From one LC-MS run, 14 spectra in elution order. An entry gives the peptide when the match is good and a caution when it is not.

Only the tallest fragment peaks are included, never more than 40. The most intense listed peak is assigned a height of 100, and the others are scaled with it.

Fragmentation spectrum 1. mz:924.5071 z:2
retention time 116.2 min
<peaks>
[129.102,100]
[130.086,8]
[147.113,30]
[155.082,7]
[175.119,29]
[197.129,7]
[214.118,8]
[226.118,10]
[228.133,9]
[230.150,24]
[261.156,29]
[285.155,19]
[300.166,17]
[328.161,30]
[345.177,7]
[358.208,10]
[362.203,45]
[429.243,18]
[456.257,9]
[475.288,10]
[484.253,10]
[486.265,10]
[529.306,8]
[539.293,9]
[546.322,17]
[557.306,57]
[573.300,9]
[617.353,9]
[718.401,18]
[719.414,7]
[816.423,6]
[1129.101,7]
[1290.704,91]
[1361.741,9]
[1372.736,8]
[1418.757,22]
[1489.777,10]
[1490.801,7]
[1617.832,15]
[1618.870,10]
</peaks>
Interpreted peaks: 147.11 y1 | 261.16 y2 | 362.20 y3 | 475.29 y4 | 546.32 y5 | 617.35 y6 | 718.40 y7 | 1290.70 y12 | 1361.74 y13 | 1418.76 y14 | 1489.78 y15 | 1617.83 y17 | 230.15 b2 | 358.21 b4 | 429.24 b5 | 486.27 b6 | 557.31 b7 | 1372.74 b15 | 129.10 y1-H2O | 130.09 y1-NH3 | 345.18 y3-NH3 | 529.31 y5-NH3 | 539.29 b7-H2O | 226.12 int GAP | 228.13 int NI | 573.30 int PTFNI
Proposed peptide: TKGAAGAPTFNITAAITNK as its M+1 isotope (near certain, 99%)

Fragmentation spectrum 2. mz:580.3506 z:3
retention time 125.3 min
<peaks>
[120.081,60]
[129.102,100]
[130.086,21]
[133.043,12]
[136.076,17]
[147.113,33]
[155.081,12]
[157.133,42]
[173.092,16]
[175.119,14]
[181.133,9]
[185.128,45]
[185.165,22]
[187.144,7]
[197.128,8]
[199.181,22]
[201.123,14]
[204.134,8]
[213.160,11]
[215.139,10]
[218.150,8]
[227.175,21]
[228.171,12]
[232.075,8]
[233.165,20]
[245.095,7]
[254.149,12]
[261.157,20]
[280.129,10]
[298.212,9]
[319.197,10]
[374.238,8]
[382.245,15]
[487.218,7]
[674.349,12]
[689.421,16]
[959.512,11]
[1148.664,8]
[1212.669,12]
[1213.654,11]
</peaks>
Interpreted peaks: 147.11 y1 | 261.16 y2 | 374.24 y3 | 959.51 y8 | 1212.67 y11 | 185.13 b2 | 298.21 b3 | 129.10 y1-H2O | 130.09 y1-NH3 | 1148.66 y11-CH4SO | 157.13 a2 | 254.15 int PGV | 382.25 int VKPG | 487.22 int PM[+15.9949]EI
Proposed peptide: IAIVKPGVPM[+15.9949]EIVLNK as its M+2 isotope (very likely, 85%)

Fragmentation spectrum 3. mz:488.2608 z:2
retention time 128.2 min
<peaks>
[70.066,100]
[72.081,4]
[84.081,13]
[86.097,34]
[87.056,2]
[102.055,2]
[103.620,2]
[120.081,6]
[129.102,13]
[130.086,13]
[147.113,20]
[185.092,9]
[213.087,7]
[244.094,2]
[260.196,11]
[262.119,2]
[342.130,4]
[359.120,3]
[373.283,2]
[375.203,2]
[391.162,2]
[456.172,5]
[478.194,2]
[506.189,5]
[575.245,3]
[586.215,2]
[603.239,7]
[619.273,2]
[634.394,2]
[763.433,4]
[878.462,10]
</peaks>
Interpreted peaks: 147.11 y1 | 260.20 y2 | 373.28 y3 | 634.39 y5 | 763.43 y6 | 878.46 y7 | 213.09 b2 | 342.13 b3 | 456.17 b4 | 603.24 b5 | 129.10 y1-H2O | 130.09 y1-NH3 | 586.22 b5-NH3 | 185.09 a2 | 575.25 a5 | 244.09 int EN | 262.12 int NF | 359.12 int DEN | 375.20 int NFI | 391.16 int ENF | 506.19 int DENF | 70.07 immonium P | 84.08 immonium K-NH3 | 86.10 immonium L/I | 87.06 immonium N | 102.06 immonium E | 120.08 immonium F
Proposed peptide: PDENFILK (near certain, 99%)

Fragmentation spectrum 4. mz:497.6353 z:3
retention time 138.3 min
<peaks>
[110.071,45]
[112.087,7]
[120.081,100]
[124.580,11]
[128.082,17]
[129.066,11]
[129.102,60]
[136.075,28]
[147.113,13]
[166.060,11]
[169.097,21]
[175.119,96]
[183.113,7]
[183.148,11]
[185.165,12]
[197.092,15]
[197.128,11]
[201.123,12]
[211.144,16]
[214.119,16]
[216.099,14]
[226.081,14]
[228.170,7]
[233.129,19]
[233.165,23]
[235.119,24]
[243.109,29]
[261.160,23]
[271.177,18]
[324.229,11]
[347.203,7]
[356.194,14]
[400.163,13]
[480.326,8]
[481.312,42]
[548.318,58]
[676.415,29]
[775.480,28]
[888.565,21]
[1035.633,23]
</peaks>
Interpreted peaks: 175.12 y1 | 548.32 y4 | 676.42 y5 | 775.48 y6 | 888.57 y7 | 1035.63 y8 | 214.12 b2 | 271.18 y2-NH3 | 197.09 b2-NH3 | 228.17 int VK | 233.17 int LF-CO | 243.11 int NQ | 261.16 int LF | 356.19 int NQL | 112.09 immonium R-NH3 | 120.08 immonium F | 136.08 immonium Y
Proposed peptide: VNQLFLVKPYLR as its M+1 isotope (near certain, 99%)

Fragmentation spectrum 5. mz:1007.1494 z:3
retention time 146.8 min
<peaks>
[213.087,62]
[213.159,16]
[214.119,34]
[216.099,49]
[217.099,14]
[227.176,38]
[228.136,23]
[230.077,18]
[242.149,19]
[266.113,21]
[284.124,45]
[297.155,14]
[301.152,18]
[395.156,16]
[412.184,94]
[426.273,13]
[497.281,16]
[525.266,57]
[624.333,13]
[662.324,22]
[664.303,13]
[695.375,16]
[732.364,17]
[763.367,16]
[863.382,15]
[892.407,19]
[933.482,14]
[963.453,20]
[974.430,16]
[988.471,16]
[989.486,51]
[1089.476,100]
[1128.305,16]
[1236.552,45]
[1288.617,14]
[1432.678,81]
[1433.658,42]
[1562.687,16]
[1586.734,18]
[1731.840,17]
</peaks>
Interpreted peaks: 863.38 y7 | 1089.48 y9 | 1236.55 y10 | 1432.68 y12 | 1731.84 y15 | 213.09 b2 | 284.12 b3 | 412.18 b4 | 525.27 b5 | 624.33 b6 | 695.38 b7 | 974.43 y8-H2O | 266.11 b3-H2O | 395.16 b4-NH3 | 213.16 int IV | 214.12 int GVG | 216.10 int NT | 242.15 int QI | 297.16 int PAQ
Proposed peptide: DPAQIVAPSDHGVGIEPVFPENTENTER as its M+1 isotope (very likely, 90%)

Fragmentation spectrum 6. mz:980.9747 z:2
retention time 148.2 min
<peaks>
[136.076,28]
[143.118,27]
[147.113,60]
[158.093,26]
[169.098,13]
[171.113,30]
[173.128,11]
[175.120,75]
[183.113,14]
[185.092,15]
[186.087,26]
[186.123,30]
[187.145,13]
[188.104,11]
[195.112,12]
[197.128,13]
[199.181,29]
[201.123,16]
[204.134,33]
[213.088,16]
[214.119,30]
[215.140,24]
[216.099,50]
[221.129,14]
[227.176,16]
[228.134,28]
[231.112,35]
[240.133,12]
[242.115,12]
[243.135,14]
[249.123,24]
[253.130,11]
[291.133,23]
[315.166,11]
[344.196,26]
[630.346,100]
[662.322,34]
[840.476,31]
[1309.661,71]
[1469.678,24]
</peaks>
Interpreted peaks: 147.11 y1 | 204.13 y2 | 630.35 y6 | 840.48 y8 | 1309.66 y12 | 1469.68 y13 | 249.12 b2 | 186.12 y2-H2O | 315.17 y3-H2O | 231.11 b2-H2O | 344.20 b3-H2O | 221.13 a2
Proposed peptide: FTLEC[+57.0215]PEDQPLPSLEGK as its M+1 isotope (very likely, 90%)

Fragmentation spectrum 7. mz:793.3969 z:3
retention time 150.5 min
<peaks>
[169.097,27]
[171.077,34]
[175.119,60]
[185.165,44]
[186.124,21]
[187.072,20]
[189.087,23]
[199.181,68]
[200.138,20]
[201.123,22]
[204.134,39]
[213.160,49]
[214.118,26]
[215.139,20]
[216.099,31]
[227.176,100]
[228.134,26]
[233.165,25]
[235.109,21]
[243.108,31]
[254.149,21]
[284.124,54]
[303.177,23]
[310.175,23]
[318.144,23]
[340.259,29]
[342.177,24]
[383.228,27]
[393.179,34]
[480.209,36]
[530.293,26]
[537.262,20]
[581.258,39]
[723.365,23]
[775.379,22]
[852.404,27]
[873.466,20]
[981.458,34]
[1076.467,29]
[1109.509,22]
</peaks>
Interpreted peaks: 310.18 y2 | 723.37 y6 | 852.40 y7 | 981.46 y8 | 1109.51 y9 | 227.18 b2 | 873.47 b8 | 199.18 a2 | 254.15 int PGV | 284.12 int PAD | 318.14 int YPG | 537.26 int PGVPAD
Proposed peptide: LLTEYPGVPADIQEEN[+0.9840]GIQYK (likely, 70%); else LLTEYPGVPADIQEENGIQ[+0.9840]YK (long shot, 15%)
The doubt is over which residue is modified.

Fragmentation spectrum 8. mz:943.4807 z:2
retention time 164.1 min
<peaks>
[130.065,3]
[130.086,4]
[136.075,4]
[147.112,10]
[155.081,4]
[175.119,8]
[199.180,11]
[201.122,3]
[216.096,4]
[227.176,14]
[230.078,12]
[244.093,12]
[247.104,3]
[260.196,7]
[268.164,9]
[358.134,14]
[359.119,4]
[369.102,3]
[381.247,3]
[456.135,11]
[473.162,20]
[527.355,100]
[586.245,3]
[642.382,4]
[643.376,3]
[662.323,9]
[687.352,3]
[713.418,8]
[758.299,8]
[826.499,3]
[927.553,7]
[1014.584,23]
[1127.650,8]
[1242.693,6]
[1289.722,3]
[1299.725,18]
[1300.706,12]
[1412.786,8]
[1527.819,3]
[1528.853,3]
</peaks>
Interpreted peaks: 147.11 y1 | 260.20 y2 | 527.36 y5 | 642.38 y6 | 713.42 y7 | 826.50 y8 | 927.55 y9 | 1014.58 y10 | 1127.65 y11 | 1242.69 y12 | 1299.73 y13 | 1412.79 y14 | 1527.82 y15 | 230.08 b2 | 358.13 b3 | 473.16 b4 | 586.25 b5 | 758.30 b7 | 130.09 y1-NH3 | 456.14 b4-NH3 | 155.08 int PG | 199.18 int II-CO | 201.12 int IS | 216.10 int DQ-CO | 227.18 int II | 244.09 int DQ | 268.16 int PGI | 359.12 int DQD | 381.25 int PGII
Proposed peptide: NDQDLGDISTLADPGIIK as its M+1 isotope (near certain, 99%)

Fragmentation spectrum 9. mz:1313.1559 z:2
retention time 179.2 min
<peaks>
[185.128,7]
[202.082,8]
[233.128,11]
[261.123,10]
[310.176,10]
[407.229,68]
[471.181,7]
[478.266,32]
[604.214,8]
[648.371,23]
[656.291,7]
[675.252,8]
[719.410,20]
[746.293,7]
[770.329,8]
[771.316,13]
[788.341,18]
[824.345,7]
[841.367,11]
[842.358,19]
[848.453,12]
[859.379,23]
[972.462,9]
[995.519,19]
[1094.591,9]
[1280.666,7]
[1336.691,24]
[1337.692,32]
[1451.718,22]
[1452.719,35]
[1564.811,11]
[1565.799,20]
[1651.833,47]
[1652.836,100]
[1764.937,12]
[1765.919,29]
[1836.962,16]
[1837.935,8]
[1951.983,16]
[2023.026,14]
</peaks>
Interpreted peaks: 310.18 y2 | 407.23 y3 | 478.27 y4 | 648.37 y6 | 719.41 y7 | 848.45 y8 | 995.52 y9 | 1094.59 y10 | 1336.69 y13 | 1451.72 y14 | 1564.81 y15 | 1651.83 y16 | 185.13 b2 | 788.34 b8 | 859.38 b9 | 972.46 b10 | 656.29 b7-NH3 | 770.33 b8-H2O | 771.32 b8-NH3 | 841.37 b9-H2O | 842.36 b9-NH3 | 202.08 int SN | 233.13 int PY-CO | 261.12 int PY | 1337.69 y13 iso1 | 1452.72 y14 iso1 | 1652.84 y16 iso1
Proposed peptide: AISNSEADAISLDGGQVFEAGLAPYK as its M+2 isotope (very likely, 95%)

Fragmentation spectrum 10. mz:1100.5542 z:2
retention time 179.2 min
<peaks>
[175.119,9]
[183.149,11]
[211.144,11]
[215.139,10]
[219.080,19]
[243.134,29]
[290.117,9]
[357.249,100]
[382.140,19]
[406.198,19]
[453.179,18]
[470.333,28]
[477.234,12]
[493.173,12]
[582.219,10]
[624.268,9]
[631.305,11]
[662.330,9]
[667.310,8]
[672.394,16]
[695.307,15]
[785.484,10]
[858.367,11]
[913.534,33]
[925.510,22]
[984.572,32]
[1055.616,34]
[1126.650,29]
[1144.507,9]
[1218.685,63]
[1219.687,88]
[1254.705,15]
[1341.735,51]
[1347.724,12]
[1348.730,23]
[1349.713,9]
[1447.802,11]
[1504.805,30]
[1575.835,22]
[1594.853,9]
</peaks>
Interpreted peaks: 357.25 y3 | 470.33 y4 | 672.39 y6 | 785.48 y7 | 913.53 y9 | 984.57 y10 | 1055.62 y11 | 1126.65 y12 | 1254.71 y13 | 1341.74 y14 | 1504.81 y15 | 1575.84 y16 | 243.13 b2 | 406.20 b3 | 477.23 b4 | 624.27 b5 | 695.31 b6 | 858.37 b7 | 1144.51 b10 | 631.31 b6-CH4SO | 215.14 a2 | 667.31 a6 | 183.15 int IP-CO | 211.14 int IP | 219.08 int AM[+15.9949] | 290.12 int AM[+15.9949]A | 453.18 int YAM[+15.9949]A
Proposed peptide: IEYAM[+15.9949]AYSQAAAGALSDIPLK as its M+1 isotope (near certain, 99%)

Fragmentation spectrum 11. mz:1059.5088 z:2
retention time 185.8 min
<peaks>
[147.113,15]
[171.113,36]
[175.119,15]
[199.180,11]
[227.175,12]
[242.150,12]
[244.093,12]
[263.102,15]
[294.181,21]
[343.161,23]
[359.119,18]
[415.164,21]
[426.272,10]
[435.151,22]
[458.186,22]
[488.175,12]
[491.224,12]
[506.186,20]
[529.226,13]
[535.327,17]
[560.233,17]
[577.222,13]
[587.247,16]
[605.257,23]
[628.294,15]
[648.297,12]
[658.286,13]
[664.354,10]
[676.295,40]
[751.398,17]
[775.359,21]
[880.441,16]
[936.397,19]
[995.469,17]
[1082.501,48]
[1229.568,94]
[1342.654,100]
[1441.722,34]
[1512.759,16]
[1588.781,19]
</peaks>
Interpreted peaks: 147.11 y1 | 294.18 y2 | 535.33 y4 | 751.40 y6 | 880.44 y7 | 995.47 y8 | 1082.50 y9 | 1229.57 y10 | 1342.65 y11 | 1441.72 y12 | 1512.76 y13 | 171.11 b2 | 605.26 b6 | 676.30 b7 | 775.36 b8 | 587.25 b6-H2O | 658.29 b7-H2O | 648.30 a7 | 242.15 int QI | 244.09 int GDA | 263.10 int FD | 343.16 int GDAV | 359.12 int DGDA | 435.15 int FDGD
Proposed peptide: VAFDGDAVIFSDESEQIFK as its M+1 isotope (near certain, 99%)

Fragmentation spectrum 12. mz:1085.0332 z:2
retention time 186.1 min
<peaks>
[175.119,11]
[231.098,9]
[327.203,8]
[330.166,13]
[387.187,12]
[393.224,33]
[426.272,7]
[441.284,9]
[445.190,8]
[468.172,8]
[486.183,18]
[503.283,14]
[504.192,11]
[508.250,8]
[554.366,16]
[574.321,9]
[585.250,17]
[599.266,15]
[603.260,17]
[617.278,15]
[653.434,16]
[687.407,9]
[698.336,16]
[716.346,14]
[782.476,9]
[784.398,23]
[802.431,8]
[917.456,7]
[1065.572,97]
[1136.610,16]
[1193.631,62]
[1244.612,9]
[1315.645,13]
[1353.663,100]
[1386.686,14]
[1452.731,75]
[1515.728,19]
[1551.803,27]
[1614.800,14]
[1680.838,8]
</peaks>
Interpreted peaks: 175.12 y1 | 393.22 y3 | 508.25 y4 | 784.40 y6 | 1065.57 y9 | 1136.61 y10 | 1193.63 y11 | 1353.66 y12 | 1452.73 y13 | 1551.80 y14 | 1680.84 y15 | 387.19 b4 | 617.28 b6 | 716.35 b7 | 599.27 b6-H2O | 698.34 b7-H2O | 231.10 int TE | 330.17 int TEV | 445.19 int DTEV
Proposed peptide: LSADTEVVC[+57.0215]GAPAIYLDFAR as its M+1 isotope (near certain, 99%)

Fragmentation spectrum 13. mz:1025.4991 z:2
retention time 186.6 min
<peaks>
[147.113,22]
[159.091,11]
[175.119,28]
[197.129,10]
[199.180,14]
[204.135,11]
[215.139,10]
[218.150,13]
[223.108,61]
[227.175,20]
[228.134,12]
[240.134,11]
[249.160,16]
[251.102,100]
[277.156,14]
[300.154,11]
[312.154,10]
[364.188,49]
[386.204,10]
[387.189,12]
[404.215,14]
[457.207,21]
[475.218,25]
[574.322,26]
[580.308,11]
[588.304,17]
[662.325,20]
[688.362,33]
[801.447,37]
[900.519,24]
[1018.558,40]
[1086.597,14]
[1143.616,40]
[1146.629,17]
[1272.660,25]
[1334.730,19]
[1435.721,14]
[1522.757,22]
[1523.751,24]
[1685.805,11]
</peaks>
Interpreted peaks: 147.11 y1 | 404.22 y3 | 574.32 y5 | 688.36 y6 | 801.45 y7 | 900.52 y8 | 1086.60 y9 | 1143.62 y10 | 1272.66 y11 | 1435.72 y12 | 1522.76 y13 | 1685.81 y14 | 251.10 b2 | 364.19 b3 | 386.20 y3-H2O | 387.19 y3-NH3 | 223.11 a2 | 228.13 int LN | 249.16 int YL-CO | 277.16 int YL | 159.09 immonium W | 1523.75 y13 iso1
Proposed peptide: SYLYSYEGWVLNGLQEK as its M+1 isotope (near certain, 99%)

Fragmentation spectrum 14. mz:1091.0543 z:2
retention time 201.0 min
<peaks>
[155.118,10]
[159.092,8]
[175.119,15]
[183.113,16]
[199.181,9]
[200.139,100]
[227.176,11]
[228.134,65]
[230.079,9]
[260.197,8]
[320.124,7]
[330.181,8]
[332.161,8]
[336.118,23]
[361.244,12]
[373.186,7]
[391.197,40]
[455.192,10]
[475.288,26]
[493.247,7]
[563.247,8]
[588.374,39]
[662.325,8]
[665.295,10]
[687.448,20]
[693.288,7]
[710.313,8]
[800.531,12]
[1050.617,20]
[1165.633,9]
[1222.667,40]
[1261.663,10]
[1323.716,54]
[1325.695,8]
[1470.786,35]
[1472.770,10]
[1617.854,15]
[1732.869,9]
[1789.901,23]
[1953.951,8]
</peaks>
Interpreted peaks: 260.20 y2 | 361.24 y3 | 475.29 y4 | 588.37 y5 | 687.45 y6 | 800.53 y7 | 1050.62 y9 | 1222.67 y11 | 1323.72 y12 | 1470.79 y13 | 1617.85 y14 | 1732.87 y15 | 1789.90 y16 | 228.13 b2 | 391.20 b3 | 563.25 b5 | 710.31 b6 | 373.19 b3-H2O | 693.29 b6-NH3 | 200.14 a2 | 320.12 int GDF | 336.12 int YGD
Proposed peptide: NLYGDFFTGDSYLVLNTIK as its M+1 isotope (near certain, 99%)

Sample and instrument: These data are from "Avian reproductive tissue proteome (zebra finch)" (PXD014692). Sample origin: Taeniopygia guttata. The study characterises the germline-restricted chromosome (GRC) of the zebra finch and tests whether GRC-linked gene paralogs are translated. Testes from seven males and ovaries from two females were analysed by gel-fractionated shotgun proteomics, searching for peptides specific to GRC-linked versus autosomal paralogs. The sample: run type: fraction series; extract: RIPA buffer protein extract, SDS-PAGE in-gel tryptic digest. The peptides result from digestion with trypsin. Mass spectrometer Q Exactive, fragmentation HCD.